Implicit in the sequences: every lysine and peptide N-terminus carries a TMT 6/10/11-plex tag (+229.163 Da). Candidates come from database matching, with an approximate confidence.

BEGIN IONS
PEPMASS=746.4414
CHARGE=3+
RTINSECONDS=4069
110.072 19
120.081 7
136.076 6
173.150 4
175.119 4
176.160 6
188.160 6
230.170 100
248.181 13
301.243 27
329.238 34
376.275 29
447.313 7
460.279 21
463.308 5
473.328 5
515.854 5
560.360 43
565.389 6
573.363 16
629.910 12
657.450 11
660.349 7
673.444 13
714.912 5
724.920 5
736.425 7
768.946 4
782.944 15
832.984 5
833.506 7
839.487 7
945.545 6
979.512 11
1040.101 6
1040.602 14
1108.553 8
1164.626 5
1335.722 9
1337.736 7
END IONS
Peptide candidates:
1) VMIYQDEVKLPSK | 0.99
Modified residues: only the fixed ones | Molecular formula: C94[13C]12H176N19[15N]3O27S | Precursor error: -3.8 ppm | Explained intensity: 70% | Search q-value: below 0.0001 | From protein: Caveolae associated protein 1 (CAVIN1, F7CS30) | Location: 184-196 | Precursor neutral mass: 2236.302 Da | Order not fixed by the main ion series: Q5-D6
Assigned peaks: 376.275 y1, 463.308 y2, 560.360 y3, 673.444 y4, 515.854 y5 2+, 565.389 y6 2+, 629.910 y7 2+, 832.984 y10 2+, 329.238 b1, 460.279 b2, 573.363 b3, 736.425 b4, 979.512 b6, 1108.553 b7, 782.944 b9 2+, 839.487 b10 2+, 301.243 a1, 136.076 imm(Y), 230.170 whole tag

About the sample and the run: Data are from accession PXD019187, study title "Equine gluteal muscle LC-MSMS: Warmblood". Sample: Equus caballus. The sample: strain: Warmblood; material: gluteus medius muscle; mixed groups: myofibrillar myopathy and control horses in one TMT10 set; extract: RIPA buffer protein extract, tryptic peptides. The digesting enzyme was trypsin. The mass spectrometer used for acquisition was Q Exactive HF.